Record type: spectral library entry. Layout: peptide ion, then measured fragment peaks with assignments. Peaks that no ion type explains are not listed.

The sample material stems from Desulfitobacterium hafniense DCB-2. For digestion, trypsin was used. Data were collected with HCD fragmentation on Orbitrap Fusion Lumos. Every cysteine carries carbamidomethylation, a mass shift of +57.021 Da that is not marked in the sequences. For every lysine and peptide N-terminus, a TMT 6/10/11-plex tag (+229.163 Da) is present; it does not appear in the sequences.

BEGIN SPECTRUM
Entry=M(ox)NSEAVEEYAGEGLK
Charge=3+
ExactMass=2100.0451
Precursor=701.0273
# MZ,int,ion
102.06,129,imm E
136.08,728,imm Y
187.07,79,int GE
201.12,43,int VE-CO
229.12,99,int VE
230.17,999,whole tag
231.10,72,int EE-CO
241.08,109,int EE-H2O
259.09,190,int EE
376.28,911,y1+
489.36,330,y2+
491.25,96,b2+
546.39,610,y3+
578.29,79,b3+
643.33,235,b4-CH4SO+
675.43,132,y4+
707.33,435,b4+
714.37,347,b5-CH4SO+
732.45,531,y5+
750.37,45,a5+
778.37,863,b5+
803.49,213,y6+
813.44,220,b6-CH4SO+
849.44,56,a6+
877.43,346,b6+
942.48,206,b7-CH4SO+
1006.48,216,b7+
1071.52,264,b8-CH4SO+
1135.52,255,b8+
END SPECTRUM
Estimated confidence: 0.99

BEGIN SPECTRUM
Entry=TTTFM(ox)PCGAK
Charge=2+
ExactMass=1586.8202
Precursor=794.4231
# MZ,int,ion
230.17,980,whole tag
303.22,264,a1+
315.11,93,int PCG
331.22,306,b1+
376.28,330,y1+
432.27,293,b2+
447.32,207,y2+
504.34,152,y3+
505.32,196,a3+
533.32,503,b3+
652.39,771,a4+
662.38,109,b4-H2O+
680.39,515,b4+
761.42,999,y5+
844.46,141,y6-CH4SO+
991.53,107,y7-CH4SO+
1092.58,120,y8-CH4SO+
END SPECTRUM
Estimated confidence: 0.99

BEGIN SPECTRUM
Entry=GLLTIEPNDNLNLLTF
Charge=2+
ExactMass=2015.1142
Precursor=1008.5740
# MZ,int,ion
166.09,32,y1+
187.15,34,int LT-CO
200.14,89,int NL-CO
212.10,82,int PN
215.14,51,int LT
228.14,109,int NL
230.08,57,int ND
230.17,37,whole tag
267.14,60,y2+
287.19,46,b1+
327.13,190,int PND
341.22,38,int LNL
342.18,17,int NLN
344.12,23,int NDN
362.21,25,y3-H2O+
372.28,63,a2+
400.28,153,b2+
441.18,176,int PNDN
455.26,18,int NLNL
485.37,43,a3+
513.36,226,b3+
554.26,86,int PNDNL
586.42,36,a4+
596.40,107,b4-H2O+
614.41,443,b4+
668.30,52,int PNDNLN
699.50,72,a5+
709.49,107,b5-H2O+
727.50,362,b5+
828.54,99,a6+
838.53,19,b6-H2O+
856.54,999,b6+
1067.64,40,b8+
1068.64,40,b8+ isotope
1182.66,70,b9+
1183.67,88,b9+ isotope
1279.69,22,b10-NH3+
1280.68,25,b10-NH3+ isotope
1296.71,56,b10+
END SPECTRUM
Estimated confidence: 0.99

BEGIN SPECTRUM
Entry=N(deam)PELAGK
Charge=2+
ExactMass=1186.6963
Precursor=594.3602
# MZ,int,ion
199.11,65,int PE-CO
227.11,157,int PE
230.17,614,whole tag
340.19,55,int PEL
345.20,999,b1+
376.28,249,y1+
422.27,26,y6++
442.26,29,b2+
468.25,31,int PELAG
486.33,19,y3-H2O+
487.31,48,y3-NH3+
504.34,214,y3+
543.30,81,a3+
571.30,234,b3+
585.36,19,parent-H2O++
585.85,14,parent-NH3++
617.43,161,y4+
656.39,60,a4+
684.39,103,b4+
728.46,13,y5-H2O+
746.47,45,y5+
784.45,15,a6+
812.45,61,b6+
825.51,10,y6-H2O+
826.50,12,y6-NH3+
843.52,547,y6+
END SPECTRUM
Estimated confidence: 0.99